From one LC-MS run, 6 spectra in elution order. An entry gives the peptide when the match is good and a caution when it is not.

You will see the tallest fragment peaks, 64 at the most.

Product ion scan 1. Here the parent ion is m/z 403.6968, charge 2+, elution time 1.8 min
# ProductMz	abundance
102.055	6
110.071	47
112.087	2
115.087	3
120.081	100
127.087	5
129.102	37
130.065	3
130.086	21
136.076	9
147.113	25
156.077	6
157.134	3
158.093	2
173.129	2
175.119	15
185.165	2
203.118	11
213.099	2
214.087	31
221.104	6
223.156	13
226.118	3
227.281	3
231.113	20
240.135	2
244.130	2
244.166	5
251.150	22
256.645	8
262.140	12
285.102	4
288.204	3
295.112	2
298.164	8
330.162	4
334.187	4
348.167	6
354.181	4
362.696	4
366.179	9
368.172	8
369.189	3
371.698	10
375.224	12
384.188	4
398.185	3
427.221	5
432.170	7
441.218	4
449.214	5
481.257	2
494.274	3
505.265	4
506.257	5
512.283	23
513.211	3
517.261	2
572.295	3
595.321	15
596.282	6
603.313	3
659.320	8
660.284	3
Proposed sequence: TSGGELDK
Probability correct: 0.35
Close rivals: something else (0.65)
Ion assignments: 147.113 y1 +K | 262.140 y2 +D | 375.224 y3 +L | 432.170 b5 | 660.284 b7 +LD | 129.102 y1-H2O | 130.086 y1-NH3 | 244.130 y2-H2O | 102.055 imm. E

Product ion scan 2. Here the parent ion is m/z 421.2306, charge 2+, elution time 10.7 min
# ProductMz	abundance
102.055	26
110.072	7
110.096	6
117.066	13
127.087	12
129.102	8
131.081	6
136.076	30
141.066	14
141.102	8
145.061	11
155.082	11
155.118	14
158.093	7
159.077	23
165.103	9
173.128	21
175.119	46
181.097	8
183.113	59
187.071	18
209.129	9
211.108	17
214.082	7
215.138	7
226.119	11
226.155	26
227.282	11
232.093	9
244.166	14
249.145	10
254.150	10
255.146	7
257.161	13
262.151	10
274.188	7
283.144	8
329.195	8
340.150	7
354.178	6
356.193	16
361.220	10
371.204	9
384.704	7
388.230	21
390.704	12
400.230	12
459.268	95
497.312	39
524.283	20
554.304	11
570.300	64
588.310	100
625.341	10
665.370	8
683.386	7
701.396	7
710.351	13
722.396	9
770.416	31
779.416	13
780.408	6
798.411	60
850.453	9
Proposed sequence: ASLE[Dehydrated]ANVR
Probability correct: 0.45
Close rivals: AS[Dehydrated]LEANVR (0.35); something else (0.20)
Too few site-determining ions to place the modification firmly.
Ion assignments for the first candidate: 175.119 y1 +R | 274.188 y2 +V | 388.230 y3 +N | 459.268 y4 +A | 570.300 y5 +E[Dehydrated] | 683.386 y6 +L | 770.416 y7 +S | 159.077 b2 +AS | 158.093 y1-NH3 | 257.161 y2-NH3 | 371.204 y3-NH3 | 665.370 y6-H2O | 141.066 b2-H2O | 254.150 b3-H2O | 131.081 a2 | 244.166 a3

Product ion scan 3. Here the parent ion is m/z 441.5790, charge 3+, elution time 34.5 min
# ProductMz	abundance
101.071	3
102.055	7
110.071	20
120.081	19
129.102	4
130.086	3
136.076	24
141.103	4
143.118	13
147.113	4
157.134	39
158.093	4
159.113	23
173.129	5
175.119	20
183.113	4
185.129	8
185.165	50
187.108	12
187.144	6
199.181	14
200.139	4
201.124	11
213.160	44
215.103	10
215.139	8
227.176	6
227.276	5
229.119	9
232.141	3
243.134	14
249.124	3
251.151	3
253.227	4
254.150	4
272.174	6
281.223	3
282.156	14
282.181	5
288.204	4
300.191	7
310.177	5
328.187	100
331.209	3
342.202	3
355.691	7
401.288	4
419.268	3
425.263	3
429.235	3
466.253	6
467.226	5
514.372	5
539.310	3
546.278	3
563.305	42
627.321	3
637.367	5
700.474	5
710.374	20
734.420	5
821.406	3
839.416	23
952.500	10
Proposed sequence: ALSVIEFPGHPR
Probability correct: 0.99
Cleavage: one end was not made by the enzyme
Ion assignments: 175.119 y1 +R | 272.174 y2 +P | 466.253 y4 +GH | 563.305 y5 +P | 282.156 y5++ | 710.374 y6 +F | 355.691 y6++ | 839.416 y7 +E | 952.500 y8 +I | 185.129 b2 +AL | 158.093 y1-NH3 | 546.278 y5-NH3 | 821.406 y7-H2O | 254.150 b3-H2O | 157.134 a2 | 282.181 internal-LSV-H2O | 300.191 internal-LSV | 342.202 internal-VIE | 429.235 internal-SVIE | 102.055 imm. E | 110.071 imm. H | 120.081 imm. F

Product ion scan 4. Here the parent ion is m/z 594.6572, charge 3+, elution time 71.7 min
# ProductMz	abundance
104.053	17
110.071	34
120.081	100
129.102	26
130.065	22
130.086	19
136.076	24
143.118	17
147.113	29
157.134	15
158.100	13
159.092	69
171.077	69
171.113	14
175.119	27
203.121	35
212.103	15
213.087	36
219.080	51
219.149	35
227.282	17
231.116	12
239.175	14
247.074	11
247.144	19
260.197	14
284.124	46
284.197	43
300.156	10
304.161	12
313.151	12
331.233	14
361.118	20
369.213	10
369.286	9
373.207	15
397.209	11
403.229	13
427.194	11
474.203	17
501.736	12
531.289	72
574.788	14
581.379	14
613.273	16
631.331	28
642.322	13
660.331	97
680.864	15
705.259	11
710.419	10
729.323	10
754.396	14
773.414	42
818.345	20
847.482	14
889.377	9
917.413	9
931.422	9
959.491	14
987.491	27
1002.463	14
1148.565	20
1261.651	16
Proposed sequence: IGLLPNTNWLEGAVER
Probability correct: 0.99
Cleavage: one end was not made by the enzyme
Ion assignments: 175.119 y1 +R | 304.161 y2 +E | 403.229 y3 +V | 531.289 y5 +GA | 660.331 y6 +E | 773.414 y7 +L | 959.491 y8 +W | 171.113 b2 +IG | 284.197 b3 +L | 642.322 y6-H2O | 143.118 a2 | 300.156 internal-LEG | 313.151 internal-PNT | 427.194 internal-PNTN | 613.273 internal-PNTNW | 159.092 imm. W

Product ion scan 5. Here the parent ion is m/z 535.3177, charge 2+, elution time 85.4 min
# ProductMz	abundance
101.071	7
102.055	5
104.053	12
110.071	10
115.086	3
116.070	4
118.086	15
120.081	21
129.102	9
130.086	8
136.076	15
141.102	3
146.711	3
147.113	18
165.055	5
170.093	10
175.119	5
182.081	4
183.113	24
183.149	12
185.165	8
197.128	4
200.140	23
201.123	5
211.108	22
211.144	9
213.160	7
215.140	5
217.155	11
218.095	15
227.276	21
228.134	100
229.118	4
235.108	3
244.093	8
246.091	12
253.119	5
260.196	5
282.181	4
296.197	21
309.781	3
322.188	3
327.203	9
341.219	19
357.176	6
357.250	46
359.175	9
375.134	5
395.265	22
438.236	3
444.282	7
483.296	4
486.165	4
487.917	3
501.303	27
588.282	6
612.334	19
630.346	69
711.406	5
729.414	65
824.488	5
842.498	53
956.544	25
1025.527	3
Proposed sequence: LNLVEGSPIK
Probability correct: 0.99
Cleavage: one end was not made by the enzyme
Ion assignments: 147.113 y1 +K | 260.196 y2 +I | 357.250 y3 +P | 444.282 y4 +S | 501.303 y5 +G | 630.346 y6 +E | 729.414 y7 +V | 842.498 y8 +L | 956.544 y9 +N | 228.134 b2 +LN | 341.219 b3 +L | 129.102 y1-H2O | 130.086 y1-NH3 | 483.296 y5-H2O | 612.334 y6-H2O | 711.406 y7-H2O | 824.488 y8-H2O | 211.108 b2-NH3 | 200.140 a2 | 183.149 internal-PI-CO | 185.165 internal-LV-CO | 201.123 internal-VE-CO | 211.144 internal-PI | 213.160 internal-LV | 229.118 internal-VE | 327.203 internal-NLV | 102.055 imm. E

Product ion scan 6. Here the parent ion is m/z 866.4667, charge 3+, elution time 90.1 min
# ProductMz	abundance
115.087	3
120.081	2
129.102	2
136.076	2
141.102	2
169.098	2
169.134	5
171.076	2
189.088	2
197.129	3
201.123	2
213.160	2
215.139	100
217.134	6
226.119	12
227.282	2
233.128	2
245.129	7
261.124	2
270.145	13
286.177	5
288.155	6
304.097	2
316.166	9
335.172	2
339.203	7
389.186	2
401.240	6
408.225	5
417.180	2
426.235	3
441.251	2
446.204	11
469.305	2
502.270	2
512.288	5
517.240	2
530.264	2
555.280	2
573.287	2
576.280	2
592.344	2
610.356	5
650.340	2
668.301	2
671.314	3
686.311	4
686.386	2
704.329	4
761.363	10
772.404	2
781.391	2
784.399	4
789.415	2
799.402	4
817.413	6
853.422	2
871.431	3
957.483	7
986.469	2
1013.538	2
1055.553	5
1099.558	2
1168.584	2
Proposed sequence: STVLMDGIPVPFAPYGQPQLSLAPV
Probability correct: 0.90
Cleavage: one end was not made by the enzyme
Ion assignments: 215.139 y2 +PV | 286.177 y3 +A | 189.088 b2 +ST | 288.155 b3 +V | 401.240 b4 +L | 704.329 b7 +MDG | 817.413 b8 +I | 1013.538 b10 +PV | 197.129 y2-H2O | 171.076 b2-H2O | 270.145 b3-H2O | 799.402 b8-H2O | 789.415 a8 | 141.102 internal-AP-CO | 169.098 internal-AP | 201.123 internal-TV | 213.160 internal-VL | 217.134 internal-PF-CO | 226.119 internal-QP | 233.128 internal-PY-CO | 245.129 internal-PF | 261.124 internal-PY | 304.097 internal-MDG | 316.166 internal-PFA | 339.203 internal-PQL | 417.180 internal-LMDG | 426.235 internal-PQLS | 441.251 internal-PVPF | 446.204 internal-PYGQ | 512.288 internal-PVPFA | 576.280 internal-PFAPY | 610.356 internal-PQLSLA | 671.314 internal-PYGQPQ | 120.081 imm. F | 136.076 imm. Y

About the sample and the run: The digestion used trypsin. How were the ions fragmented? By HCD.